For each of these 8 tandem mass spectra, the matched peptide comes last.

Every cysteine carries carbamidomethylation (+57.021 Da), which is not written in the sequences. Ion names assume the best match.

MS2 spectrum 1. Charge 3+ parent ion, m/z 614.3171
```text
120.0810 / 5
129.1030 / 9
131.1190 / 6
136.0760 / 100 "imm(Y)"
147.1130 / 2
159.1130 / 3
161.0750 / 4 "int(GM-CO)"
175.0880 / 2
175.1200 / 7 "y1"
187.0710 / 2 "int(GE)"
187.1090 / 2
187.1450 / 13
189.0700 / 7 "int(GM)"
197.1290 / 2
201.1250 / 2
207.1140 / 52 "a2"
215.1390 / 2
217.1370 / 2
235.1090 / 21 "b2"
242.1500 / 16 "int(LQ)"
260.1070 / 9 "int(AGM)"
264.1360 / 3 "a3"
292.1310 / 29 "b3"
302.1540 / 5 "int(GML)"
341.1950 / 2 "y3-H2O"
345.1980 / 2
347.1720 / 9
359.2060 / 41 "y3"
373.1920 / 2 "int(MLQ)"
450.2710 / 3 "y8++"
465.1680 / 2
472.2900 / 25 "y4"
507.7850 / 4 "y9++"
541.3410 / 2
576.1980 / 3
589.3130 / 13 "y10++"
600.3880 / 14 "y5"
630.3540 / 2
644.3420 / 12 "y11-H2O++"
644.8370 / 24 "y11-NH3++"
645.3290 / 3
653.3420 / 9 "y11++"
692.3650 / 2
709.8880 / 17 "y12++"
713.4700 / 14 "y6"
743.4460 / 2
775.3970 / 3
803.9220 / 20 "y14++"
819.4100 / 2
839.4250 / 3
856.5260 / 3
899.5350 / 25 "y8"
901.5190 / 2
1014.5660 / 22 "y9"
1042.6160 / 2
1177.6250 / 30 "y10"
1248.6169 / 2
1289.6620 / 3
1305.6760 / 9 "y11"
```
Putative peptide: YAGMLQYDGELKLPSR
Certainty: 0.99
Mass error: +5.7 ppm
Intensity explained: 85%

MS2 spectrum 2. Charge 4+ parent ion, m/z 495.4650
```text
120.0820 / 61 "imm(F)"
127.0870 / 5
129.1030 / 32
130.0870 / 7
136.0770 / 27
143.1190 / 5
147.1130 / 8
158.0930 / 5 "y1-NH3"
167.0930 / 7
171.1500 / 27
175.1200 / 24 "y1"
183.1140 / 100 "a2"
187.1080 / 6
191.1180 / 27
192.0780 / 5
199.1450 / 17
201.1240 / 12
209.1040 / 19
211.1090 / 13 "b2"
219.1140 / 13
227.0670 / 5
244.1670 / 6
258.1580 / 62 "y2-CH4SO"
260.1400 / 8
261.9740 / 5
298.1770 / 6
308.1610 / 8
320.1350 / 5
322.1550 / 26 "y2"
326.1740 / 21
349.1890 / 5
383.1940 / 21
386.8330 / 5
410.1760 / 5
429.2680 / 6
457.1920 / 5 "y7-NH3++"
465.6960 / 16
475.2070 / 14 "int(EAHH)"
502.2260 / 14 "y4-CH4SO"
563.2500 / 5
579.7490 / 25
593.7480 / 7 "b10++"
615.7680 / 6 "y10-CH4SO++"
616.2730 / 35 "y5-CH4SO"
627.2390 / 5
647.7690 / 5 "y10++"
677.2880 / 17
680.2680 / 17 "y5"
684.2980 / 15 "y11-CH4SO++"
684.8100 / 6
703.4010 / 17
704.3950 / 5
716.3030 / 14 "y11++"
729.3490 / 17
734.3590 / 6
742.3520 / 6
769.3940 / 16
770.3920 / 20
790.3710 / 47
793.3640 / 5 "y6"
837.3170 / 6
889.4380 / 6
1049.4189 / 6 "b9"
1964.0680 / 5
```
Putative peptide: [-17.0265]-QVEAHHFCGHINEDM[+15.9949]R
Certainty: 0.99
Mass error: +5.0 ppm
Intensity explained: 44%

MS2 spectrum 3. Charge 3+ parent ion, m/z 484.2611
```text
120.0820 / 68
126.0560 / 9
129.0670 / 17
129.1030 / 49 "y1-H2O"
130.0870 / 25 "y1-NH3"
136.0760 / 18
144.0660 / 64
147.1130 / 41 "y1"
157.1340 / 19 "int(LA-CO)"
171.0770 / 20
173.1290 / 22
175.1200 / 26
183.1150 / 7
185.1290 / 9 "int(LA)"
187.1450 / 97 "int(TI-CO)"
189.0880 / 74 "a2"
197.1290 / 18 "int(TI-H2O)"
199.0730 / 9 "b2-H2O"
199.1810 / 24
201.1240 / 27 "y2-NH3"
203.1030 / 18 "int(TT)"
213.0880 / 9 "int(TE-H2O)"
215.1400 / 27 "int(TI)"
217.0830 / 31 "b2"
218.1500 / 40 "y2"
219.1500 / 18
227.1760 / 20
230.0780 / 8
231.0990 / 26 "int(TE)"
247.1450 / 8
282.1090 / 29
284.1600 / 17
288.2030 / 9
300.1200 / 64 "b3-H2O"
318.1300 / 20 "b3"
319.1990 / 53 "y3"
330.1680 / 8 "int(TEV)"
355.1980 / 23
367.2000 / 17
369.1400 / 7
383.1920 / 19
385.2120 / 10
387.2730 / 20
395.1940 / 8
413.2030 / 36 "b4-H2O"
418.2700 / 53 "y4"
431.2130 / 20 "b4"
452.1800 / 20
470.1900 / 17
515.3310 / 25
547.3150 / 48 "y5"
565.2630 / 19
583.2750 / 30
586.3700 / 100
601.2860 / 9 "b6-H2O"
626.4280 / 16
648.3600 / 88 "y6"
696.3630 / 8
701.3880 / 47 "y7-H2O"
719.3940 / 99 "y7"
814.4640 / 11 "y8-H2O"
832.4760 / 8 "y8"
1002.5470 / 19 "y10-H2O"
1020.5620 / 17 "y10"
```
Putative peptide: DTTISTLATEVTAK
Certainty: 0.99
Mass error: +3.6 ppm
Intensity explained: 61%

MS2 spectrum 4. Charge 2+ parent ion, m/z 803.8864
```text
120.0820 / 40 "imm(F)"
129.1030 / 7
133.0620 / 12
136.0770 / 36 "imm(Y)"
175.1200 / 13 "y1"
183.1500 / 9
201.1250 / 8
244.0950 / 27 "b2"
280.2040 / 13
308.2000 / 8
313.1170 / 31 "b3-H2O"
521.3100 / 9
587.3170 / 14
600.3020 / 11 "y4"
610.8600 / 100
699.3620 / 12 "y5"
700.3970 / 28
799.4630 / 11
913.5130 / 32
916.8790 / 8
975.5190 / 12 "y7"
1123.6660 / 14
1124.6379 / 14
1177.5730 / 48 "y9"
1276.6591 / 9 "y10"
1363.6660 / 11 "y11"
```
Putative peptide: DQSVSDYIVMFFR
Certainty: 0.99
Mass error: +5.3 ppm
Intensity explained: 46%

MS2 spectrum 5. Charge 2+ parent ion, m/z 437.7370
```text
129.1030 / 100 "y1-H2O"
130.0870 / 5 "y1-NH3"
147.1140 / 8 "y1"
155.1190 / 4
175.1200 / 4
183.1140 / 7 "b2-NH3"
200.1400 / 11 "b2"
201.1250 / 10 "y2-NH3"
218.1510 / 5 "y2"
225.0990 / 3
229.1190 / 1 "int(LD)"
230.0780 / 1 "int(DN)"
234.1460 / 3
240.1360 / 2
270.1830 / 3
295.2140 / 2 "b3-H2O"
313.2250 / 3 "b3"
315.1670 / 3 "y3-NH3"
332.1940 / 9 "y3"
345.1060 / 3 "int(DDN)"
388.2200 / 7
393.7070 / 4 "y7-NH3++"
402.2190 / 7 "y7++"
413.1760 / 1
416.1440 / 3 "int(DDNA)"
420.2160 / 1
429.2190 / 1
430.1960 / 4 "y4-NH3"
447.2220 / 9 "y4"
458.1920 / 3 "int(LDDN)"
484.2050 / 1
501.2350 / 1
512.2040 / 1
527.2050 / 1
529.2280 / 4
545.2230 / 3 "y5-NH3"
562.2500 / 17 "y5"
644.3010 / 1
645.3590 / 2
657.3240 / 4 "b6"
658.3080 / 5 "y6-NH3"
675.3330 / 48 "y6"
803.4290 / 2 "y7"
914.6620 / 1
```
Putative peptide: AKLDDNAK
Certainty: 0.99
Mass error: +4.4 ppm
Intensity explained: 87%

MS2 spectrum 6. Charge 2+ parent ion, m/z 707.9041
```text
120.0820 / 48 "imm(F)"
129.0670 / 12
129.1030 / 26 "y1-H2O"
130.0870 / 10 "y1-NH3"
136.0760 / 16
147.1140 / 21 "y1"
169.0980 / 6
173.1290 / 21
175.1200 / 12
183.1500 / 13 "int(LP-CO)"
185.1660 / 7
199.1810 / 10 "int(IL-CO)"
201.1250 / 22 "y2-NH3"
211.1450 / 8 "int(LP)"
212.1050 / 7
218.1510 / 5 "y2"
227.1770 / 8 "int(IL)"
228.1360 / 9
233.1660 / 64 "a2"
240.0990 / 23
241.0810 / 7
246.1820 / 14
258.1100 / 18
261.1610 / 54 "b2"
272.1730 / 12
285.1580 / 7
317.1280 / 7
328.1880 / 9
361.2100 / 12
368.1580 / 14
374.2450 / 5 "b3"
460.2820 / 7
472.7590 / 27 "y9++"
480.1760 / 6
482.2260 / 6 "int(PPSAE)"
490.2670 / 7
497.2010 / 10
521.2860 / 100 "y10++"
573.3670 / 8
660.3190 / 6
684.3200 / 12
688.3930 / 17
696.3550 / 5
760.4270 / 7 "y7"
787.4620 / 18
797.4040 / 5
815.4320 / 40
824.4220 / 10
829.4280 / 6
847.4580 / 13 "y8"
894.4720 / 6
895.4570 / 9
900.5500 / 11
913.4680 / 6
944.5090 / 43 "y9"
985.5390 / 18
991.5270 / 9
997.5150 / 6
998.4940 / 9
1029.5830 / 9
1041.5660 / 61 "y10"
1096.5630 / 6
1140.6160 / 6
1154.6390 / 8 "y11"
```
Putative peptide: FILPPSAETLQAK
Certainty: 0.99
Mass error: +4.9 ppm
Intensity explained: 55%

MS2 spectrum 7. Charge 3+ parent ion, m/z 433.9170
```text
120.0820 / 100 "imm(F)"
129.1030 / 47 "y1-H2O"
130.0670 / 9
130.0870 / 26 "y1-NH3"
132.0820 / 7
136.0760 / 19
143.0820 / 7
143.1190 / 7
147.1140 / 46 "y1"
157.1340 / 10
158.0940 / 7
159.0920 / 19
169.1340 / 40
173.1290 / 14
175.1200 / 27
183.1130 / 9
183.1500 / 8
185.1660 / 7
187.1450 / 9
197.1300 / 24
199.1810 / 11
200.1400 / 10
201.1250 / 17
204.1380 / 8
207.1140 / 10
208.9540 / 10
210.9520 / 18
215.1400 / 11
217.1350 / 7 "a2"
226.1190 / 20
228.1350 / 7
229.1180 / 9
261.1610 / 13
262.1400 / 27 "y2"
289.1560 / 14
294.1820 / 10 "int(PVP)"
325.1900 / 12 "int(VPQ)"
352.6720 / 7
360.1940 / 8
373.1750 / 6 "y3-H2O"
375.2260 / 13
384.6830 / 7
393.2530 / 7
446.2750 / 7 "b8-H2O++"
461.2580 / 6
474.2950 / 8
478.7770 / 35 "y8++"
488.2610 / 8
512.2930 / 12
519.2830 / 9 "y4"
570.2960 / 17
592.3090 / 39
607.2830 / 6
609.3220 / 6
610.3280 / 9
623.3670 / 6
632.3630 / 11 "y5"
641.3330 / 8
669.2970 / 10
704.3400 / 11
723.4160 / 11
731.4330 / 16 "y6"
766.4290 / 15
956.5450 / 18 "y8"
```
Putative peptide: FPVPQVIKEDK
Certainty: 0.99
Mass error: +4.4 ppm
Intensity explained: 38%

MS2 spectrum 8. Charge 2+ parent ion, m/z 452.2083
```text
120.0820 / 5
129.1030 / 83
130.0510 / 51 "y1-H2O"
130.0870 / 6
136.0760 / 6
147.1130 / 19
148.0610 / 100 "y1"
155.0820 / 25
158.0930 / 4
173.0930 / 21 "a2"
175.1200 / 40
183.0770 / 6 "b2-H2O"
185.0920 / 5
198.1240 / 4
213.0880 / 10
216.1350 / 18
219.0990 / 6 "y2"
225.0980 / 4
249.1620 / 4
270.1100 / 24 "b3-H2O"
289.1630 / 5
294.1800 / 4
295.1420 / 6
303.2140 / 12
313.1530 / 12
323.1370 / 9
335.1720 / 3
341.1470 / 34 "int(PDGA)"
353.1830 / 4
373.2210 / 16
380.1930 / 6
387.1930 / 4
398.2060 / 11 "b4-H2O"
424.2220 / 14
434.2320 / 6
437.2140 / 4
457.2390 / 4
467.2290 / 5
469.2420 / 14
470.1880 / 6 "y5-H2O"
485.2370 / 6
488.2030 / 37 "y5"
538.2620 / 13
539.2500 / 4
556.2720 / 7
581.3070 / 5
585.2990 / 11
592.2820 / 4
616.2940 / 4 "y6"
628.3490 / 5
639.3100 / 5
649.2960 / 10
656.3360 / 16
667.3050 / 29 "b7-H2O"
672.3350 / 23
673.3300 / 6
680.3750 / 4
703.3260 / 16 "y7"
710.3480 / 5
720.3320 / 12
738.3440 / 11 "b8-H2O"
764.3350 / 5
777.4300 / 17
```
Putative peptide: EASKPDGAE
Certainty: 0.99
Mass error: +4.3 ppm
Intensity explained: 41%

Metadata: The biological source of the sample is Arabidopsis thaliana. Protease: trypsin. The mass spectrometer was Q Exactive.